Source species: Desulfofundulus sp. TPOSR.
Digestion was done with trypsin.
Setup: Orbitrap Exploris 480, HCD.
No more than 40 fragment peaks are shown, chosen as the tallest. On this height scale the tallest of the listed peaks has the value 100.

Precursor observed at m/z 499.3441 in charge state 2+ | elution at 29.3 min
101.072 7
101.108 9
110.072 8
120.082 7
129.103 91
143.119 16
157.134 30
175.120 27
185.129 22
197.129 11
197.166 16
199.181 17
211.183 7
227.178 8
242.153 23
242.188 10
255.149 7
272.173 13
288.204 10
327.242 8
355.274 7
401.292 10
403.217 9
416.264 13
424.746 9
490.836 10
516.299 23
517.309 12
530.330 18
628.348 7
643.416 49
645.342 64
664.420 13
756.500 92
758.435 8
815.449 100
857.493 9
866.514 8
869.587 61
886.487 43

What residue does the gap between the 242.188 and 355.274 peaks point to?
A difference of 113.086 is observed; it matches leucine or isoleucine (L/I), residue mass 113.084.

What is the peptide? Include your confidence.
  KLILEILR (almost certain, 99%)

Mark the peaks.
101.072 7 ?
101.108 9 a1
110.072 8 ?
120.082 7 ?
129.103 91 ?
143.119 16 ?
157.134 30 ?
175.120 27 y1
185.129 22 ?
197.129 11 ?
197.166 16 ?
199.181 17 ?
211.183 7 ?
227.178 8 ?
242.153 23 ?
242.188 10 b2
255.149 7 ?
272.173 13 ?
288.204 10 y2
327.242 8 ?
355.274 7 b3
401.292 10 y3
403.217 9 ?
416.264 13 ?
424.746 9 ?
490.836 10 p-NH3++
516.299 23 ?
517.309 12 ?
530.330 18 y4
628.348 7 ?
643.416 49 y5
645.342 64 ?
664.420 13 ?
756.500 92 y6
758.435 8 ?
815.449 100 ?
857.493 9 ?
866.514 8 ?
869.587 61 y7
886.487 43 ?

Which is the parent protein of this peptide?
Transcriptional repressor (GFC01_07035, A0A6N7IPN9, Desulfofundulus thermobenzoicus), residues 12 to 19; the same sequence is also encoded elsewhere (other genes: 1).

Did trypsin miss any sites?
Missed cleavage count: 1; located after K1.

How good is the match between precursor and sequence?
+4.1 ppm, based on a calculated m/z of 499.3421.

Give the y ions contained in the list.
y1, y2, y3, y4, y5, y6 and y7.